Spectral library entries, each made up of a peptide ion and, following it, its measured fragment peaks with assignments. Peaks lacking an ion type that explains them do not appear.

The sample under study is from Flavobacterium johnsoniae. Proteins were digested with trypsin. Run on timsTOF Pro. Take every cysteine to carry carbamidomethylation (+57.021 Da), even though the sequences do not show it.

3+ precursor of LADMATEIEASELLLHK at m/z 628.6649
284.17 39 y_2
300.15 60 b_3
379.25 10 y_3-H2O
397.25 25 y_3
419.16 11 internal-DMAT
623.42 14 y_5
632.85 10 y_11-NH3++
641.37 22 y_11++
714.31 21 b_7-H2O
732.32 24 b_7
752.47 33 y_6
839.50 68 y_7
841.42 10 y_15-H2O++
885.95 35 y_16++
910.54 69 y_8
1039.58 93 y_9
1152.66 26 y_10
1281.70 28 y_11
1435.78 29 y_13-H2O
1453.79 94 y_13
1699.86 100 y_15
Assignment confidence: near certain, 99%

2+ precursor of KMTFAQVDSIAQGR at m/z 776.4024
232.14 1 y_2
343.18 1 b_3-H2O
431.23 1 y_4
508.26 3 b_4
746.39 2 y_7
767.41 2 parent-H2O++
806.42 4 b_7
973.50 1 y_9
1044.53 2 y_10
1192.61 3 b_11
1292.66 2 y_12
1551.80 100 parent
Assignment confidence: near certain, 99%

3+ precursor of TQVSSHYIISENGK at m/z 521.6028
318.18 24 y_3
530.77 14 y_9++
531.27 17 y_9++ isotope
534.25 57 y_5
574.29 13 y_10++
617.80 19 y_11++
647.34 60 y_6
658.33 21 y_12-H2O++
667.34 36 y_12++
667.85 45 y_12++ isotope
760.42 38 y_7
803.36 19 b_7
923.48 50 y_8
1444.71 100 y_13-NH3
Assignment confidence: very likely, 90%